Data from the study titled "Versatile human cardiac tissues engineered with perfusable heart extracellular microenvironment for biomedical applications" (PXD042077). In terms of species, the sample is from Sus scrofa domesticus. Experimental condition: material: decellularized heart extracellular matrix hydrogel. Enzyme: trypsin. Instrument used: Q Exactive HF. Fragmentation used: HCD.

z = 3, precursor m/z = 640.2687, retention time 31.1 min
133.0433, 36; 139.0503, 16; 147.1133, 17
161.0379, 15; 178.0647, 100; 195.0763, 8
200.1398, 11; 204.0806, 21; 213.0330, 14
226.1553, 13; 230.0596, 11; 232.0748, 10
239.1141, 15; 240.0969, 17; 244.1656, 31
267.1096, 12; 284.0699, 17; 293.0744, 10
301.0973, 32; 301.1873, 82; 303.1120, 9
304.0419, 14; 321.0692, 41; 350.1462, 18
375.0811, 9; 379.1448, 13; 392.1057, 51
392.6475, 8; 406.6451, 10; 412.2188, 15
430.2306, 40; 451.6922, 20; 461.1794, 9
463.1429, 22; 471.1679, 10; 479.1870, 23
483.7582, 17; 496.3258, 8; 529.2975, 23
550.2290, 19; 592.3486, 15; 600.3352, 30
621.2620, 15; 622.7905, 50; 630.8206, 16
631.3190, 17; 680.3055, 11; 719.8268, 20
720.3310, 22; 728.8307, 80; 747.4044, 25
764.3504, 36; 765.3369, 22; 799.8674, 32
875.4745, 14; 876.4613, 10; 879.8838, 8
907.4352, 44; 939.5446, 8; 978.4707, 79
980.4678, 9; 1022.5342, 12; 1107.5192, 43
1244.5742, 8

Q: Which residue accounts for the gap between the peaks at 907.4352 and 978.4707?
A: The spacing comes out at 71.0355. That corresponds to alanine (A), residue mass 71.0371.

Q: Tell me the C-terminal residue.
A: K = lysine.

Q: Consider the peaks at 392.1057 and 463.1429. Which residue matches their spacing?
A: Between the peaks lies a gap of 71.0372, matching alanine (A), for which the residue mass is 71.0371.

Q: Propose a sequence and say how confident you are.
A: C[Carbamidomethyl]C[Carbamidomethyl]AAPDHEAC[Carbamidomethyl]FAVEGPK
Estimated probability: 99%

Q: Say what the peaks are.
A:
- 147.1133: y1
- 244.1656: y2
- 301.1873: y3
- 430.2306: y4
- 529.2975: y5
- 600.3352: y6
- 747.4044: y7
- 907.4352: y8
- 978.4707: y9
- 1107.5192: y10
- 1244.5742: y11
- 622.7905: y11++
- 680.3055: y12++
- 728.8307: y13++
- 764.3504: y14++
- 799.8674: y15++
- 879.8838: y16++
- 321.0692: b2
- 392.1057: b3
- 463.1429: b4
- 406.6451: b7++
- 471.1679: b8++
- 226.1553: y2-H2O
- 412.2188: y4-H2O
- 719.8268: y13-H2O++
- 133.0433: a1
- 293.0744: a2
- 204.0806: int C[Carbamidomethyl]A-CO
- 232.0748: int C[Carbamidomethyl]A
- 239.1141: int HE-CO
- 267.1096: int HE
- 303.1120: int C[Carbamidomethyl]AA
- 350.1462: int PDH
- 379.1448: int AC[Carbamidomethyl]F
- 479.1870: int PDHE
- 550.2290: int PDHEA
- 720.3310: y13-H2O++ 13C

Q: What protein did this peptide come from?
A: Albumin (ALB, P08835), residues 581 to 597; the same sequence is also encoded elsewhere (other genes: 19).